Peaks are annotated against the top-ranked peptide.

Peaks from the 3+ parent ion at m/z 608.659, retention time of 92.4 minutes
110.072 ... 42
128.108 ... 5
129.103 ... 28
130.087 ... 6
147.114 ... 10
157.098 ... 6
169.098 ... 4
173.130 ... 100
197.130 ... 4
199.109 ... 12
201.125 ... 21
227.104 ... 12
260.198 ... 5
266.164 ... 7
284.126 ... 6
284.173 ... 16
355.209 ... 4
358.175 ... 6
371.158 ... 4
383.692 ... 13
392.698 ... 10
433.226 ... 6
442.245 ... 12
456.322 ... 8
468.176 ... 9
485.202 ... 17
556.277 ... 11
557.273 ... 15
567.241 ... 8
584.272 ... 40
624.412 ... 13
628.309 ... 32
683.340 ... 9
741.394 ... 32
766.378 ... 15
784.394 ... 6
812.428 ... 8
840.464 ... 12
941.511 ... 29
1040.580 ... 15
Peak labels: 110.072 immonium H | 129.103 y1-18 | 130.087 y1-17 | 147.114 y1 | 173.130 a2 | 199.109 internal PE-28 | 201.125 b2 | 227.104 internal PE | 266.164 y2-18 | 284.126 internal PEG | 284.173 y2 | 355.209 y3 | 358.175 internal GSNV | 371.158 internal PEGS | 442.245 y4 | 485.202 internal PEGSN | 557.273 y5 | 584.272 internal PEGSNV | 628.309 y6 | 741.394 y7 | 766.378 b8-18 | 784.394 b8 | 812.428 y16^2 | 840.464 y8 | 941.511 y9 | 1040.580 y10
Candidate: SLPEGSNVVTVLADSAHK (secure)
Elemental formula: C78H130N22O28; Monoisotopic mass: 1822.9425 Da; Bond coverage: 11 of 17; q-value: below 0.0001; Species: Candida albicans; Observed mass: 1822.955 Da

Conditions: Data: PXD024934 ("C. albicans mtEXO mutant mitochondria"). Source organism: Candida albicans. The sample: material: isolated mitochondria; extract: FASP trypsin digest. Cleavage enzyme: trypsin. Data were collected with HCD fragmentation on LTQ Orbitrap Elite.